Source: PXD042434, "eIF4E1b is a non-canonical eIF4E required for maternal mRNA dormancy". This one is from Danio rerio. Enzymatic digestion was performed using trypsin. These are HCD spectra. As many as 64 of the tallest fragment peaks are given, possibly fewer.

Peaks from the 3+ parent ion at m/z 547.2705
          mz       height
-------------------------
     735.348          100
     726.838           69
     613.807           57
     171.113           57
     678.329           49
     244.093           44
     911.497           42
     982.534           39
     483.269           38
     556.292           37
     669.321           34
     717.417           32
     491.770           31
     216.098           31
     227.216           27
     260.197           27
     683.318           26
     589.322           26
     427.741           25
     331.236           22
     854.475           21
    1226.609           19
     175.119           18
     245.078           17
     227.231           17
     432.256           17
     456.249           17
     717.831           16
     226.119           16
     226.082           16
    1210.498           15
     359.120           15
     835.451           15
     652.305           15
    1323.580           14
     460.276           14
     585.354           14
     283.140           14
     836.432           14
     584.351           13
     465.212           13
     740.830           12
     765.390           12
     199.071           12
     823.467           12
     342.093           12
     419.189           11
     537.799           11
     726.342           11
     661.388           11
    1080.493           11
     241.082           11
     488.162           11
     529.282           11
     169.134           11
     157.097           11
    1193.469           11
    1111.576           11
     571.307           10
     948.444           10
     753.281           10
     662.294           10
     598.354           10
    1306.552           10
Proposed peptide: GLNEDEAGHKEEALK
Confidence in the match: 99%
Mods: none
Formula: C68H110N20O27
Theoretical neutral mass: 1638.7849 Da
Precursor mass error: +2.9 ppm
Share of listed intensity explained: 63%
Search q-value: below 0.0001
Measured neutral mass: 1638.790 Da
Fragment annotation: b2+ 171.113, internal NE-CO 216.098, internal NE-H2O 226.082, internal NE 244.093, internal ED 245.078, y2+ 260.197, y3+ 331.236, internal NED 359.120, y7++ 427.741, y8++ 456.249, y4+ 460.276, internal NEDE 488.162, y9++ 491.770, y10++ 556.292, y5-H2O+ 571.307, y5+ 589.322, y11++ 613.807, y12-H2O++ 669.321, y12++ 678.329, y6+ 717.417, y13-H2O++ 726.342, y13-NH3++ 726.838, y13++ 735.348, y7+ 854.475, y8+ 911.497, y9+ 982.534, y10+ 1111.576, y11+ 1226.609